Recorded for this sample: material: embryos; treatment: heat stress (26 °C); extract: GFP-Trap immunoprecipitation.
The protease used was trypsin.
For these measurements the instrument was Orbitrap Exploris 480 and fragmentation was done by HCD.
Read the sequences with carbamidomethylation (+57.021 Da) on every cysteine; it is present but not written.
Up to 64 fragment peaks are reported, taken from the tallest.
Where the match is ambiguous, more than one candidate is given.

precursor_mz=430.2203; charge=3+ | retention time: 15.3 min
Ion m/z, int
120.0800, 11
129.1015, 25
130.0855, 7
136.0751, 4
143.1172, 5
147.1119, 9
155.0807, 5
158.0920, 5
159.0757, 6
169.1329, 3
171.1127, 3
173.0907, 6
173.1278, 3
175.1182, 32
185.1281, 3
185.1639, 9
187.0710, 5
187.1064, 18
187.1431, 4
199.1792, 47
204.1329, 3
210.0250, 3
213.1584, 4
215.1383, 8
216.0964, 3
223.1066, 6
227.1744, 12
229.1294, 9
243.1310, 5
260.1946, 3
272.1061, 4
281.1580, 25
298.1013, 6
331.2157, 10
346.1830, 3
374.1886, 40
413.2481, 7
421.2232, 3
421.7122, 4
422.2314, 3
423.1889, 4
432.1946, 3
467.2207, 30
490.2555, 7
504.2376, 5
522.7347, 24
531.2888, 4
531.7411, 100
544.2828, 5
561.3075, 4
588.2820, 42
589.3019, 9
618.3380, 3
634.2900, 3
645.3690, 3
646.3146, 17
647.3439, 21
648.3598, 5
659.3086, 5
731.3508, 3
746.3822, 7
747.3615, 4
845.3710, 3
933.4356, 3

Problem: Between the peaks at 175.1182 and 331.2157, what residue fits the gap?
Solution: Between the peaks lies a gap of 156.0975, matching arginine (R), for which the residue mass is 156.1011.

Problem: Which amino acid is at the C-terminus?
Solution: R, arginine.

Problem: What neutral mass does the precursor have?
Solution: 1287.639 Da, where the mass equals 3 times (m/z − 1.00728).

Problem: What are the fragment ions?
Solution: 158.0920 (y1-NH3), 159.0757 (internal-AD-CO), 175.1182 (y1), 187.0710 (internal-AD), 199.1792 (a2), 215.1383 (internal-LE-CO), 227.1744 (b2), 243.1310 (internal-LE), 281.1580 (y4^2), 331.2157 (y2), 374.1886 (y6^2), 423.1889 (y7-NH3^2), 467.2207 (y8^2), 522.7347 (y9-H2O^2), 531.7411 (y9^2), 544.2828 (y4-NH3), 561.3075 (y4), 588.2820 (y10^2), 659.3086 (y5-NH3), 845.3710 (y7-NH3), 933.4356 (y8)

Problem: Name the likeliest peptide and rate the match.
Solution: LLEADADTERR - firm